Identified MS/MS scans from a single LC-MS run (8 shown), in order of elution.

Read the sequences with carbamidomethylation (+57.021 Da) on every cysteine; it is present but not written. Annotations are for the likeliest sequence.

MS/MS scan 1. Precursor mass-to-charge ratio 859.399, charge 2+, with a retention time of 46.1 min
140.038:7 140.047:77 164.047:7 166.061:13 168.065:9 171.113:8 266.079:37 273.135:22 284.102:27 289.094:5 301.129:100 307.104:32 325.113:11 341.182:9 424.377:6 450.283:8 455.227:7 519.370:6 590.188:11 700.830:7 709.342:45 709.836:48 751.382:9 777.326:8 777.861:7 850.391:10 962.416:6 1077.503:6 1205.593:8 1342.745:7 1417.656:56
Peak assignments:
m/z 301.129: b2
m/z 1417.656: y12
m/z 709.342: y12^2
m/z 273.135: a2
m/z 850.391: precursor-H2O^2
m/z 751.382: y6
m/z 341.182: internal-PDK
m/z 1205.593: y10
m/z 450.283: y3
m/z 777.861: y13^2
m/z 455.227: internal-PDKN
m/z 700.830: y12-NH3^2
m/z 1077.503: y9
Best candidate: YHPDKNPDEGDRFK (high)
Calculated mass: 1716.7856 Da
Protein match: DnaJ homolog subfamily A member 1 (NEMVEDRAFT_v1g241689, A7RZ26)

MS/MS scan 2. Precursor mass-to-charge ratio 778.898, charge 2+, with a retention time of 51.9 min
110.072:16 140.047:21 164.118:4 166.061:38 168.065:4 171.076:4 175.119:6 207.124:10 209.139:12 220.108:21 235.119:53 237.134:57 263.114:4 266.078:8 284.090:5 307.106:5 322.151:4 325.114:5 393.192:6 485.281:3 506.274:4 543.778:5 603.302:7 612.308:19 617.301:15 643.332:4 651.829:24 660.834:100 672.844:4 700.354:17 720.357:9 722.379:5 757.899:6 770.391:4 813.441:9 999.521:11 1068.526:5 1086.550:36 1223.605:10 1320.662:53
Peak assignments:
m/z 660.834: y11^2
m/z 237.134: b2
m/z 235.119: internal-HP
m/z 1320.662: y11
m/z 1086.550: y9
m/z 651.829: y11-H2O^2
m/z 612.308: y10^2
m/z 700.354: y6
m/z 110.072: immonium H
m/z 209.139: a2
m/z 999.521: y8
m/z 1223.605: y10
m/z 207.124: internal-HP-CO
m/z 813.441: y7
m/z 720.357: y12-H2O^2
m/z 603.302: y10-H2O^2
m/z 175.119: y1
m/z 393.192: y3
m/z 543.778: y9^2
m/z 322.151: internal-PHS
m/z 643.332: y5
m/z 770.391: precursor-NH3^2
m/z 506.274: y4
Best candidate: VHPHSWLGHISMR (very high)
Calculated mass: 1555.7830 Da
Protein match: Uncharacterized protein (NEMVEDRAFT_v1g247592, A7SV43)

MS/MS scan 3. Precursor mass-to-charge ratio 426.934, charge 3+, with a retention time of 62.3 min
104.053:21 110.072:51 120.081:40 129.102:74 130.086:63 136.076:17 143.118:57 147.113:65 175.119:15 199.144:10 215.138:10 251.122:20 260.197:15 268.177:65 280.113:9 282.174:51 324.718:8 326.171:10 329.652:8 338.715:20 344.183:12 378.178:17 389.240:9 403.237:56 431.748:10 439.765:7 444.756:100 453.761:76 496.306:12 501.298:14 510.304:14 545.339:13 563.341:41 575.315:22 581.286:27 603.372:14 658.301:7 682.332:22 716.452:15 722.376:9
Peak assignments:
m/z 444.756: b8-H2O^2
m/z 453.761: b8^2
m/z 129.102: y1-H2O
m/z 147.113: y1
m/z 130.086: y1-NH3
m/z 403.237: b7^2
m/z 110.072: immonium H
m/z 282.174: b5^2
m/z 563.341: b5
m/z 338.715: b6^2
m/z 716.452: y6
m/z 260.197: y2
m/z 603.372: y5
m/z 501.298: b9-H2O^2
m/z 510.304: b9^2
m/z 344.183: internal-LET
m/z 326.171: internal-LET-H2O
m/z 215.138: internal-TL
Best candidate: GRVIHLETLLK (very high)
Calculated mass: 1277.7820 Da

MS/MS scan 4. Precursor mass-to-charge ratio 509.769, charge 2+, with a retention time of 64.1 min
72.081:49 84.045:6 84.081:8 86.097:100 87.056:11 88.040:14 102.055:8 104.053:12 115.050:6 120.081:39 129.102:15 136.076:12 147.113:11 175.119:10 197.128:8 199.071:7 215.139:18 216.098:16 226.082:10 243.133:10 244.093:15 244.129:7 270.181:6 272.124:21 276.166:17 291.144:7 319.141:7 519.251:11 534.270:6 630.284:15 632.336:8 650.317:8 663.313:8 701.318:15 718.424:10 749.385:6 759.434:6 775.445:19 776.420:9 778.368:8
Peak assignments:
m/z 86.097: immonium L/I
m/z 775.445: y7
m/z 216.098: a2
m/z 244.093: b2
m/z 136.076: immonium Y
m/z 87.056: a1
m/z 175.119: y1
m/z 718.424: y6
m/z 226.082: b2-H2O
m/z 102.055: immonium E
m/z 84.045: immonium E-H2O
Best candidate: NEGPIGLYR (high)
Calculated mass: 1017.5243 Da
Protein match: EF-hand domain-containing protein (NEMVEDRAFT_v1g184535, A7S1I1)

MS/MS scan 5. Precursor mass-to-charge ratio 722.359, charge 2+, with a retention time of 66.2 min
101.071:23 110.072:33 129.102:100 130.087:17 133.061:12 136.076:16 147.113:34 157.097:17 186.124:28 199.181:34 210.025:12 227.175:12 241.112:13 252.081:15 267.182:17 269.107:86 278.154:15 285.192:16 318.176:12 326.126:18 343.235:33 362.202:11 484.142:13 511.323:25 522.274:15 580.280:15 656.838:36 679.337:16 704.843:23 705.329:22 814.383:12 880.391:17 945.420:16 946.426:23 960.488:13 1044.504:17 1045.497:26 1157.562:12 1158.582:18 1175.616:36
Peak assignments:
m/z 129.102: y1-H2O
m/z 269.107: b2
m/z 1175.616: y11
m/z 656.838: y12^2
m/z 147.113: y1
m/z 110.072: immonium H
m/z 343.235: y3
m/z 511.323: y5
m/z 326.126: b3
m/z 1158.582: y11-NH3
m/z 130.087: y1-NH3
m/z 136.076: immonium Y
m/z 241.112: a2
Best candidate: MHGAEIYMPAPVK (very high)
Calculated mass: 1442.7050 Da
Protein match: Dimethylglycine dehydrogenase, mitochondrial (NEMVEDRAFT_v1g243380, A7S7H8)

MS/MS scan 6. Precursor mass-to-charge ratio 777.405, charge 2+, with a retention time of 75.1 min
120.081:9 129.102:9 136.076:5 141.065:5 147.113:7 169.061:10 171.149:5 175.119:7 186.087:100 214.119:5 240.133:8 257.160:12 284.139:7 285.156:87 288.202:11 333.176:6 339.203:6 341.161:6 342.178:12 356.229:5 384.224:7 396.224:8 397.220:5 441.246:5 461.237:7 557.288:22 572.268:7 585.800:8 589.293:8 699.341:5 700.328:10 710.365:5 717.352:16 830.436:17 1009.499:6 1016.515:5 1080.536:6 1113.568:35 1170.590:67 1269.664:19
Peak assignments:
m/z 186.087: b2
m/z 285.156: b3
m/z 1170.590: y10
m/z 1113.568: y9
m/z 557.288: y9^2
m/z 1269.664: y11
m/z 830.436: y7
m/z 717.352: y6
m/z 257.160: a3
m/z 700.328: y6-NH3
m/z 169.061: b2-NH3
m/z 129.102: y1-H2O
m/z 585.800: y10^2
m/z 589.293: y5
m/z 384.224: b4
m/z 284.139: internal-PW
m/z 572.268: y5-NH3
m/z 147.113: y1
m/z 461.237: y4
m/z 333.176: y3
m/z 341.161: internal-GPW
m/z 1016.515: y8
m/z 214.119: internal-NV
m/z 699.341: y6-H2O
m/z 441.246: b5
m/z 397.220: internal-PWI
m/z 356.229: a4
Best candidate: ANVVGPWIQQQGEK (very high)
Calculated mass: 1552.7998 Da

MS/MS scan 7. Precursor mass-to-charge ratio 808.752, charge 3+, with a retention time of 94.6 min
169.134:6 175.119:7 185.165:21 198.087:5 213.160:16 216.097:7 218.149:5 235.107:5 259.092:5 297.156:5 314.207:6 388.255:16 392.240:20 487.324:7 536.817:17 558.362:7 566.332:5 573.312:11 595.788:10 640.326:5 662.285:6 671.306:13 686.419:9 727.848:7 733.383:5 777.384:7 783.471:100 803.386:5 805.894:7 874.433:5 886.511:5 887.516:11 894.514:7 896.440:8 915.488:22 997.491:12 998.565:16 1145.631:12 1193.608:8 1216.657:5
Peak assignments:
m/z 783.471: y9
m/z 185.165: a2
m/z 392.240: y9^2
m/z 998.565: y11
m/z 213.160: b2
m/z 388.255: y4
m/z 1145.631: y12
m/z 686.419: y8
m/z 558.362: y6
m/z 487.324: y5
m/z 216.097: internal-QS
m/z 314.207: b3
m/z 297.156: internal-PGAA
m/z 874.433: b9-H2O
m/z 198.087: internal-QS-H2O
m/z 235.107: internal-YA
m/z 803.386: b8-H2O
m/z 640.326: b7-H2O
m/z 1216.657: y13
m/z 218.149: y2
Best candidate: LVTADGTYATQSAFSQPGAAVGLAK (high)
Calculated mass: 2423.2333 Da
Protein match: Coatomer subunit beta (NEMVEDRAFT_v1g124098, A7SMS0)

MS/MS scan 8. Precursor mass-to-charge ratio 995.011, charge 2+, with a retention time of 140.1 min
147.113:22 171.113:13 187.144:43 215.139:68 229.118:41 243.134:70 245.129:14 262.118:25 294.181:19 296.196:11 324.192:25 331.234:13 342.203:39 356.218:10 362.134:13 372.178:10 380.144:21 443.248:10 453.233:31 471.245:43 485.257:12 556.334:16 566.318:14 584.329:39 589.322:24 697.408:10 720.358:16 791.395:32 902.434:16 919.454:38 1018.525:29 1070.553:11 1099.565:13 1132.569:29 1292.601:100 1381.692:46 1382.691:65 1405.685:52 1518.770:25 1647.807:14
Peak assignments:
m/z 1292.601: y11
m/z 243.134: b2
m/z 215.139: a2
m/z 1382.691: b12-H2O
m/z 1405.685: y12
m/z 471.245: b4
m/z 229.118: internal-VE
m/z 584.329: b5
m/z 342.203: b3
m/z 919.454: y8
m/z 791.395: y7
m/z 453.233: b4-H2O
m/z 1018.525: y9
m/z 1132.569: y10
m/z 1518.770: y13
m/z 324.192: b3-H2O
m/z 589.322: y5
m/z 147.113: y1
m/z 902.434: y8-NH3
m/z 720.358: y6
m/z 556.334: a5
m/z 1647.807: y14
m/z 566.318: b5-H2O
m/z 331.234: y3
m/z 1070.553: b9
m/z 697.408: b6
m/z 356.218: internal-ELI
m/z 443.248: y4-NH3
Best candidate: ELVELICNVQAMEEALK (high)
Calculated mass: 1987.9958 Da

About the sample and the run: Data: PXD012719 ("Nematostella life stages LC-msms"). The sample was sourced from Nematostella vectensis. The proteins underwent trypsin digestion. Instrument and fragmentation method: Q Exactive, HCD.